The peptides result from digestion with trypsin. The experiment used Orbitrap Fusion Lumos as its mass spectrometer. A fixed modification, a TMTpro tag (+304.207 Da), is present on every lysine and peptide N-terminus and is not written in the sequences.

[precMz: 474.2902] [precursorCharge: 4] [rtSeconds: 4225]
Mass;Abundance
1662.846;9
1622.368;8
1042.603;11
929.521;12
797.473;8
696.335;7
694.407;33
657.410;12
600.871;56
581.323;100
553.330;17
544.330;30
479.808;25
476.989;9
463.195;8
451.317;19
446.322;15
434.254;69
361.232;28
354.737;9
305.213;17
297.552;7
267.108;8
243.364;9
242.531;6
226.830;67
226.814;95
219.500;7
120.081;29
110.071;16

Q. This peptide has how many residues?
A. 10 residues long.

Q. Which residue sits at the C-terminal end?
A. Arginine, symbol R.

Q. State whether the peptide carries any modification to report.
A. None.

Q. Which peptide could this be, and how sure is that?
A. EFILEHLTKR, 99%

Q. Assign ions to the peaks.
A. 354.737 y3++ | 479.808 y5++ | 544.330 y6++ | 600.871 y7++ | 657.410 y8++ | 434.254 b1+ | 581.323 b2+ | 694.407 b3+ | 553.330 a2+ | 267.108 int EH | 110.071 imm(H) | 120.081 imm(F) | 305.213 cleaved tag